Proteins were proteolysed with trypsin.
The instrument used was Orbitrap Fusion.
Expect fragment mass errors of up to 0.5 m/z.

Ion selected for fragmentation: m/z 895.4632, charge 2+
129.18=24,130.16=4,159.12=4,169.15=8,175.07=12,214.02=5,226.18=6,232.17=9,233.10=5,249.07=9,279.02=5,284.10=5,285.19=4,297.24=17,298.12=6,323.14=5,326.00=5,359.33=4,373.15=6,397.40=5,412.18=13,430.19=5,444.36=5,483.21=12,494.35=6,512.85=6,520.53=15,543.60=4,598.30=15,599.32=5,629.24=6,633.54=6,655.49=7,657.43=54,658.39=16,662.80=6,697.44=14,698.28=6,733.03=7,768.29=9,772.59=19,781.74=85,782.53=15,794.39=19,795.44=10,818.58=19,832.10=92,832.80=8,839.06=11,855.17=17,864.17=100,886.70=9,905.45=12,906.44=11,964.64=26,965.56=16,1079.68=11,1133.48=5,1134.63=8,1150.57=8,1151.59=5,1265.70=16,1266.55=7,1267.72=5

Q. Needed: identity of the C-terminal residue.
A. Residue: arginine (R).

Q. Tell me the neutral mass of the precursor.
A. 1788.912 Da, calculated as (m/z − 1.00728) × 2.

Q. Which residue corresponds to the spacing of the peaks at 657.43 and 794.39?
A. The observed gap, 136.96, agrees with the residue mass of histidine (H), 137.06.

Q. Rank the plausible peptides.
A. IDPAKDADGLHPTNLGR (confidence 99%)

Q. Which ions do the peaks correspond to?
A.
175.07  y1
232.17  y2
397.40  b4
483.21  y9^2+
633.54  y12^2+
657.43  y6
658.39  y6 M+1
697.44  y13^2+
733.03  y14^2+
772.59  y15-H2O^2+
781.74  y15^2+
794.39  y7
795.44  y7 M+1
839.06  y16^2+
886.70  parent-H2O^2+
964.64  y9
965.56  y9 M+1
1079.68  y10
1133.48  b11
1150.57  y11
1151.59  y11 M+1
1265.70  y12
1266.55  y12 M+1

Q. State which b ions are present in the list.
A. b4 and b11.